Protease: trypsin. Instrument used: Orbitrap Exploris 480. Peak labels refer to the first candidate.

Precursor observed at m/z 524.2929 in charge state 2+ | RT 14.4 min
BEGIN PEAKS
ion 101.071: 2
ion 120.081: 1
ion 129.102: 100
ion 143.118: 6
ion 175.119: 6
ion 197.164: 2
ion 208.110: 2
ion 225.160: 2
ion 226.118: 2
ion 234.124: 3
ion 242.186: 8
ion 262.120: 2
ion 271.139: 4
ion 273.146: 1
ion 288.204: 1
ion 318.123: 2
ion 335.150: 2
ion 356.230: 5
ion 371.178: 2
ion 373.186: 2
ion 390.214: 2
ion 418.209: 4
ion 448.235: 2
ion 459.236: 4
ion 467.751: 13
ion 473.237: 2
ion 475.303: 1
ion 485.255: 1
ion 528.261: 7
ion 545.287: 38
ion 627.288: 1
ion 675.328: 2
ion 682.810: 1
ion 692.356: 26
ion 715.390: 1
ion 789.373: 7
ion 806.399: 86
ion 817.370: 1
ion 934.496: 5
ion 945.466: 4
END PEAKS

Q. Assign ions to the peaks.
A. {"175.119": "y1+ +R", "335.150": "y2+ +C(cam)", "448.235": "y3+ +L", "545.287": "y4+ +P", "273.146": "y4++", "692.356": "y5+ +F", "806.399": "y6+ +N", "934.496": "y7+ +K", "467.751": "y7++", "242.186": "b2+ +IK", "356.230": "b3+ +N", "318.123": "y2-NH3+", "528.261": "y4-NH3+", "675.328": "y5-NH3+", "789.373": "y6-NH3+", "459.236": "y7-NH3++", "225.160": "b2-NH3+", "234.124": "internal-NF-CO", "262.120": "internal-NF", "371.178": "internal-PLC(cam)", "390.214": "internal-KNF", "120.081": "imm F"}

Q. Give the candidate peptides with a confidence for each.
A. IKNFPLC(cam)R (prob. 0.99)

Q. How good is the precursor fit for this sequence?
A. The calculated value is m/z 524.2920, and the resulting error is +1.6 ppm.

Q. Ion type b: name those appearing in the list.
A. b2 and b3.

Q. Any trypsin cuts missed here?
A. Yes, 1; the enzyme did not cut after K2.